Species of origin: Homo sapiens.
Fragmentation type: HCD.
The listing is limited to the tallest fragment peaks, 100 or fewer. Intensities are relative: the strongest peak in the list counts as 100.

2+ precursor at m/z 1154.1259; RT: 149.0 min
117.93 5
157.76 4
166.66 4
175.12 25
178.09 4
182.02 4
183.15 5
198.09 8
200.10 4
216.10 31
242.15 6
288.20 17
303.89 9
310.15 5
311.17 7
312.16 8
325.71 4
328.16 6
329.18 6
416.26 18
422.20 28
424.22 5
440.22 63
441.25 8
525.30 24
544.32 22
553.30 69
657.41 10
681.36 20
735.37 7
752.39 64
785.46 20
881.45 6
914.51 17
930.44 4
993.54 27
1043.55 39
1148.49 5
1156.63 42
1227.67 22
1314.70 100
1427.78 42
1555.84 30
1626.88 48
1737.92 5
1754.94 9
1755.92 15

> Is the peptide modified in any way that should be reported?
Yes: cyclisation to pyroglutamate on the N-terminus.

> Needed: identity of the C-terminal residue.
R = arginine.

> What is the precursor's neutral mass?
The expression (m/z − 1.00728) × 2 evaluates to 2306.237 Da.

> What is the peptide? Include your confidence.
(pyro)-QLSQIQAQISALEEQLQQIR [very strong]

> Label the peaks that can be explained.
| m/z | ion |
|---|---|
| 175.12 | y1 |
| 288.20 | y2 |
| 416.26 | y3 |
| 544.32 | y4 |
| 657.41 | y5 |
| 785.46 | y6 |
| 914.51 | y7 |
| 1043.55 | y8 |
| 1156.63 | y9 |
| 1227.67 | y10 |
| 1314.70 | y11 |
| 1427.78 | y12 |
| 1555.84 | y13 |
| 1626.88 | y14 |
| 1754.94 | y15 |
| 312.16 | b3 |
| 440.22 | b4 |
| 553.30 | b5 |
| 681.36 | b6 |
| 752.39 | b7 |
| 993.54 | b9 |
| 1737.92 | y15-NH3 |
| 422.20 | b4-H2O |
| 735.37 | b7-NH3 |
| 525.30 | a5 |
| 198.09 | internal SQ-H2O |
| 200.10 | internal QA |
| 216.10 | internal SQ |
| 242.15 | internal QI |
| 311.17 | internal LSQ-H2O |
| 328.16 | internal QAQ |
| 329.18 | internal LSQ |
| 441.25 | internal QIQA |